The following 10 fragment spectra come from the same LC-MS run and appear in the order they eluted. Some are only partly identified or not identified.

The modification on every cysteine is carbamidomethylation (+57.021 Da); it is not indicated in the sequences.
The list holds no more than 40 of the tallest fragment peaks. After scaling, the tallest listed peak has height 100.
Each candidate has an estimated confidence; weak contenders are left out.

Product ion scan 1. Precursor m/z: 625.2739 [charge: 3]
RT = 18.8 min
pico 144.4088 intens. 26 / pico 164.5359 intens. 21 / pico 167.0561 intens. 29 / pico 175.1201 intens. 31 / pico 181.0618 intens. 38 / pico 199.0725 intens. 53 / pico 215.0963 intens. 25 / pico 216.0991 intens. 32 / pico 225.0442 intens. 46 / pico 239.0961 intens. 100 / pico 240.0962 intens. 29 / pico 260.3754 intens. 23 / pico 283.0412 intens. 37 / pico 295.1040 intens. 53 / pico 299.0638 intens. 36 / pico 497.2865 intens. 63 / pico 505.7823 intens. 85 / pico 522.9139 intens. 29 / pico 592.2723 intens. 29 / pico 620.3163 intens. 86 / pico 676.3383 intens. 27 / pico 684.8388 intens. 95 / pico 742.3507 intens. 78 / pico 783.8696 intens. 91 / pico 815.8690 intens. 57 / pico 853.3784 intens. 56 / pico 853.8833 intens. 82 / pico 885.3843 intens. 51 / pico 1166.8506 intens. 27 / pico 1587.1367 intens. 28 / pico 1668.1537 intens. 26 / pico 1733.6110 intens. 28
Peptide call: NEM[Oxidation]DENDQTQRPPQR
Certainty: 99%
Modified residues: oxidation on M3
Monoisotopic mass: 1872.8021 Da
Explained intensity: 41%
Protein's organism: Sparus aurata
Measured neutral mass: 1872.800 Da
Order not shown by the fragments: N1-E2, N6-D7, Q8-R11, P12-Q14
Marked peaks: y1 175.12 | a2 216.10 | y4 497.29 | y8++ 505.78 | y10++ 620.32 | y11++ 684.84 | y12++ 742.35 | y13-CH4SO++ 783.87 | y13++ 815.87

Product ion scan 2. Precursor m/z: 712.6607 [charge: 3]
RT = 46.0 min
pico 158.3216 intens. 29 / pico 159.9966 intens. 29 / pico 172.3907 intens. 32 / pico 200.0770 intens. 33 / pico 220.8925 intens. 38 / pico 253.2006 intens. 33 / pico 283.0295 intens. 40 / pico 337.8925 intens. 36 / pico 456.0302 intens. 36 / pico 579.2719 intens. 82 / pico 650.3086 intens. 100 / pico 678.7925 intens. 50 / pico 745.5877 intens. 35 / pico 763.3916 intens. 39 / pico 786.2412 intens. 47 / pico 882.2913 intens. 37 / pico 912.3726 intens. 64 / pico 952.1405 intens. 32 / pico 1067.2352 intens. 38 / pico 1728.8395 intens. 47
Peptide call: QAEAERDELSDELASNSSGK
Certainty: 60%
Measured neutral mass: 2134.960 Da
Marked peaks: y6 579.27 | y7 650.31 | b12-NH3++ 678.79 | y8 763.39 | b8-NH3 912.37

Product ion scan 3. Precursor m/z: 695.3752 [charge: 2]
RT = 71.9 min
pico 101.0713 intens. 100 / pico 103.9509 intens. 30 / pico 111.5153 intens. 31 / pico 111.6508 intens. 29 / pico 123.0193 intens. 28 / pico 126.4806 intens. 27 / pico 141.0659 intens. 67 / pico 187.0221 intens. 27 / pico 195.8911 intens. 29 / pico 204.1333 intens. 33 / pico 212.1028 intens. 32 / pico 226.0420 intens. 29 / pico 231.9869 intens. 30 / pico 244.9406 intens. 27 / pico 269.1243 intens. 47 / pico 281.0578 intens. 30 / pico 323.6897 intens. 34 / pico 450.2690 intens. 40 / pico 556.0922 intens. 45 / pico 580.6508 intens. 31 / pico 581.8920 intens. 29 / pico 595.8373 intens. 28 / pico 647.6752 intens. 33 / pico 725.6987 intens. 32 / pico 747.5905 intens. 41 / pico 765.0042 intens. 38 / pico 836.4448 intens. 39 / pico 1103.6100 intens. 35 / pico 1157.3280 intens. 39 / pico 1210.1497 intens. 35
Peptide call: GTQPGIGTEVFVGK
Certainty: 90%
Modified residues: none
Monoisotopic mass: 1388.7300 Da
Explained intensity: 33%
Protein's organism: Sparus aurata
Measured neutral mass: 1388.736 Da
Order not shown by the fragments: G1-Q3, P4-I6, G7-V10, F11-V12, G13-K14
Marked peaks: immonium Q 101.07 | b2-H2O 141.07 | y2 204.13 | b3-H2O 269.12 | y4 450.27 | y8 836.44 | y11 1103.61

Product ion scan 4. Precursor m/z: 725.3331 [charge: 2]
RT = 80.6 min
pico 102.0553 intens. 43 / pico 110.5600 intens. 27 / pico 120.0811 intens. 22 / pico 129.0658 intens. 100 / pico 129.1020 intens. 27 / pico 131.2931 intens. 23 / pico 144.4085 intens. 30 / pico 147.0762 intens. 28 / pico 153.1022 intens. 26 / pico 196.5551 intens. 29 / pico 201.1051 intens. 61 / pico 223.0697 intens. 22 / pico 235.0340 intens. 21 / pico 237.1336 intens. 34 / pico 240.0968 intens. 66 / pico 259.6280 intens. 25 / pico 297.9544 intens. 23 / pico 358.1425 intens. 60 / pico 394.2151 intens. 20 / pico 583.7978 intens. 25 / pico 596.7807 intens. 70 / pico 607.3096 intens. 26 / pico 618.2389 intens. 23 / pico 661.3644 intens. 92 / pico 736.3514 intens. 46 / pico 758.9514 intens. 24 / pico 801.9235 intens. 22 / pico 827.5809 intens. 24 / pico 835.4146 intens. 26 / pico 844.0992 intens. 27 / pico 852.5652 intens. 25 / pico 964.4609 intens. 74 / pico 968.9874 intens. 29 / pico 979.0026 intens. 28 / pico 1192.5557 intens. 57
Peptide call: EQPMEVEMESLK
Certainty: 90%
Modified residues: none
Monoisotopic mass: 1448.6527 Da
Explained intensity: 38%
Protein's organism: Sparus aurata
Measured neutral mass: 1448.652 Da
Order not shown by the fragments: E1-Q2, P3-M4, M8-K12
Marked peaks: a1 102.06 | y1-H2O 129.10 | b2-H2O 240.10 | PME internal 358.14 | y10++ 596.78 | y5 607.31 | y6 736.35 | y7 835.41 | y8 964.46 | y10 1192.56

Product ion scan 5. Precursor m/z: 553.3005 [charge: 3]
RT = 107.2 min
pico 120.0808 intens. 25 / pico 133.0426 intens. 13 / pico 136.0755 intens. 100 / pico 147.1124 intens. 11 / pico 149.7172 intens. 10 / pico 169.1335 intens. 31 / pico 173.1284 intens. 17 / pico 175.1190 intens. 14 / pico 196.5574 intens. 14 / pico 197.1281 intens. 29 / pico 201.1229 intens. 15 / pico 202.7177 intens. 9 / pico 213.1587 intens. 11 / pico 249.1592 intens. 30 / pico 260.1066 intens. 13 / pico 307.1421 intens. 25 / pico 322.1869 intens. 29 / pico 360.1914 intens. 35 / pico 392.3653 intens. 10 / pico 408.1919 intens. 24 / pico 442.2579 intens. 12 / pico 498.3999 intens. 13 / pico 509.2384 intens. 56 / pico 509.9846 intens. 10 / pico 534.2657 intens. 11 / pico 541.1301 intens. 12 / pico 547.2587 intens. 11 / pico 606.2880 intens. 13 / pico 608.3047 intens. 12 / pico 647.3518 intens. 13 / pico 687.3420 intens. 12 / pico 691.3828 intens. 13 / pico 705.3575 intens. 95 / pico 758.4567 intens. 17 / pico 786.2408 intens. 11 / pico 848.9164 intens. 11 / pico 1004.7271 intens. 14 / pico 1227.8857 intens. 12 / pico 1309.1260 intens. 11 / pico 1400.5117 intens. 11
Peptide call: LYTLVTYVPVTTCK
Certainty: 99%
Modified residues: only the fixed ones
Monoisotopic mass: 1656.8797 Da
Explained intensity: 62%
Protein's organism: Sparus aurata
Measured neutral mass: 1656.880 Da
Order not shown by the fragments: L1-V8
Marked peaks: immonium C(cam) 133.04 | immonium Y 136.08 | y1 147.11 | VP-CO internal 169.13 | VT-CO internal 173.13 | VP internal 197.13 | VT internal 201.12 | LV internal 213.16 | a2 249.16 | y2 307.14 | b3-H2O 360.19 | y3 408.19 | y4 509.24 | y5 608.30 | y6-H2O 687.34 | y6 705.36

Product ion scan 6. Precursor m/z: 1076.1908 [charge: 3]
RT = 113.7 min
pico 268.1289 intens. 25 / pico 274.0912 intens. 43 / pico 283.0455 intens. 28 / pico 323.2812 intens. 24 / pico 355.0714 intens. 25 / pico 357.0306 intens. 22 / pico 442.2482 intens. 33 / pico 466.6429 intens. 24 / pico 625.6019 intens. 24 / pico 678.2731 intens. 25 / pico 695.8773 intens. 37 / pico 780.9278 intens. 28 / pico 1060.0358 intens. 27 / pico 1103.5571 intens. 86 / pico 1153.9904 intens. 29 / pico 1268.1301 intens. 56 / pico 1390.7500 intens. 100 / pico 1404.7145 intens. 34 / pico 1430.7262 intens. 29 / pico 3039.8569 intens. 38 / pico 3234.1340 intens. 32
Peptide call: TTECSLSEISSVDEQGIPIYRPAAGAEAFK
Certainty: 60%
Measured neutral mass: 3225.551 Da
Marked peaks: y13++ 695.88 | y15++ 780.93 | y20++ 1060.04 | y21++ 1103.56 | y24++ 1268.13 | y13 1390.75

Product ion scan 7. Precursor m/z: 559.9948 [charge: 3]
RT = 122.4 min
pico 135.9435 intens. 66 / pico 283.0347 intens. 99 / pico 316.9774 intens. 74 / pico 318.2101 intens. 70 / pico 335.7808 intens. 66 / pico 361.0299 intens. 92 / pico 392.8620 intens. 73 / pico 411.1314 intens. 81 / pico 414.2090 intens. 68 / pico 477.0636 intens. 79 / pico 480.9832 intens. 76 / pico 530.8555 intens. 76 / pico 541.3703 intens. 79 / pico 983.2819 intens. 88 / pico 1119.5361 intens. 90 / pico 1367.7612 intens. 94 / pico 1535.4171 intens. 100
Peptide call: NEVAFVIHNLPIIAK
Certainty: 60%
Measured neutral mass: 1676.963 Da
Marked peaks: y5 541.37

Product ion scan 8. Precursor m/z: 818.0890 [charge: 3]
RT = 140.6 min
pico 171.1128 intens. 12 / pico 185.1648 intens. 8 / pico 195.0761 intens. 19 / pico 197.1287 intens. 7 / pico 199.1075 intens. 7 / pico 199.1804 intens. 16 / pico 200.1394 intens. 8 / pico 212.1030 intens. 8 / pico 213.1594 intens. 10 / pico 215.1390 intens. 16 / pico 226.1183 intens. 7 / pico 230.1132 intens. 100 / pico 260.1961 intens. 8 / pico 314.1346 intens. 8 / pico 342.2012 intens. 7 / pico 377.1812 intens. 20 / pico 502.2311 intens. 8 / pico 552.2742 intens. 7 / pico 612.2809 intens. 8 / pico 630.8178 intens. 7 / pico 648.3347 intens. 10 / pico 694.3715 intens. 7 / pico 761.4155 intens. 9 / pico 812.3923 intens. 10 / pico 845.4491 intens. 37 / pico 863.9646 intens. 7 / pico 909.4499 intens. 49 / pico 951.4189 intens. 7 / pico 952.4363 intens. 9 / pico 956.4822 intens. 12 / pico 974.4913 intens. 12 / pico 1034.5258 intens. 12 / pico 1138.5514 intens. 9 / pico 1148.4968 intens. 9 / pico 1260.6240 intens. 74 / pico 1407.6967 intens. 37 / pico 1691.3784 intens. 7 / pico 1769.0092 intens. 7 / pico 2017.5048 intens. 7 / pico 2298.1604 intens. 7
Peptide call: LLDFGNLSNLQVTQPTVGM[Oxidation]NFK
Certainty: 90%
Modified residues: oxidation on M19
Monoisotopic mass: 2451.2468 Da
Explained intensity: 26%
Protein's organism: Sparus aurata
Measured neutral mass: 2451.245 Da
Order not shown by the fragments: L1-D3, F4-N9, L10-V12, T13-Q14, T16-V17, G18-K22
Marked peaks: a2 199.18 | b3 342.20 | y5 612.28 | y7 812.39 | y8-CH4SO 845.45 | y8 909.45 | b9-H2O 956.48 | b9 974.49 | y10 1138.55

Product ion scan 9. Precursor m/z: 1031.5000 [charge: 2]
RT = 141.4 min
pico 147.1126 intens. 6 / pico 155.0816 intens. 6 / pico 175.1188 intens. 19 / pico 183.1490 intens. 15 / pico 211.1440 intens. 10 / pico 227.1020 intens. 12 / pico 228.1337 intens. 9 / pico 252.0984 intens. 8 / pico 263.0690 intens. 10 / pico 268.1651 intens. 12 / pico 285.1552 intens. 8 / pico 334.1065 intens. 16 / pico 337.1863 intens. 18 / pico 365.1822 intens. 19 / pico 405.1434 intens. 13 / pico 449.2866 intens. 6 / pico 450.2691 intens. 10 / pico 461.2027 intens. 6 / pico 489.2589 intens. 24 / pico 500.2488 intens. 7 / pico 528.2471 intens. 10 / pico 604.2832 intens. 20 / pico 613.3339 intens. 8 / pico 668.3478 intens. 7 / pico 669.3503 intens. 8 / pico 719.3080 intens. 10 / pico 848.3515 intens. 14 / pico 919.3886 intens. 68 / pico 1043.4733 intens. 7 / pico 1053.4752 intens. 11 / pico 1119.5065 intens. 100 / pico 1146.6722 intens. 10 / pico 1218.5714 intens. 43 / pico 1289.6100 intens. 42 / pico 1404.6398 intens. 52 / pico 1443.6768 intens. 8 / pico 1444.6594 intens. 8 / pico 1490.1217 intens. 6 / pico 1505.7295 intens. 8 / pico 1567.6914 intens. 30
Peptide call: LNGPLYDAVSIAEDDQWR
Certainty: 99%
Modified residues: none
Monoisotopic mass: 2060.9803 Da
Explained intensity: 71%
Protein's organism: Sparus aurata
Measured neutral mass: 2060.985 Da
Order not shown by the fragments: L1-N2, P4-L5, S10-I11, Q16-W17
Marked peaks: GP internal 155.08 | y1 175.12 | PL-CO internal 183.15 | PL internal 211.14 | b2 228.13 | GPL internal 268.17 | b3 285.16 | b4-NH3 365.18 | y3 489.26 | y4 604.28 | y5 719.31 | y6 848.35 | y7 919.39 | y9 1119.51 | y10 1218.57 | y11 1289.61 | y12 1404.64 | y13 1567.69

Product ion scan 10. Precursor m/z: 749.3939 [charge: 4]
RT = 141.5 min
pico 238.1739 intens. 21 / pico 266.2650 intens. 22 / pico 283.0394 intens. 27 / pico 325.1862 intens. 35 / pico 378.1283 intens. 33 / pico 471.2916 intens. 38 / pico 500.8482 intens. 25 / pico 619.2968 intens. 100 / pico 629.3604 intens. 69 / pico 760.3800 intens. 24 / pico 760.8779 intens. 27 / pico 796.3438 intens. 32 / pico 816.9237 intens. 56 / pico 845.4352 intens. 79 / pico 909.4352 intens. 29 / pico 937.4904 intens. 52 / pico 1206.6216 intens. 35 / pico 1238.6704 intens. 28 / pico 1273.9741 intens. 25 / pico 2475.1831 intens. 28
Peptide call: ILETDHFALVVHEQIQYLTDGTPNLK
Certainty: 60%
Measured neutral mass: 2993.546 Da
Marked peaks: PNL internal 325.19 | y4 471.29 | y6 629.36 | b14++ 816.92 | y8 845.44 | b16++ 937.49 | b11 1238.67

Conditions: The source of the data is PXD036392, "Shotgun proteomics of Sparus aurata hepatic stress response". Species of origin: Sparus aurata. Liver proteins extracted in urea/thiourea/CHAPS, cleaned up, SP3 digestion with Trypsin/LysC; 500 ng peptides on nanoLC (50 cm C18 EASY-Spray) coupled to Q Exactive, positive-mode DDA top-10 HCD, label-free. Experimental condition: material: liver; trial: overcrowding; time: 54 days. Proteolytic enzyme: trypsin. Mass spectrometer used: Q Exactive.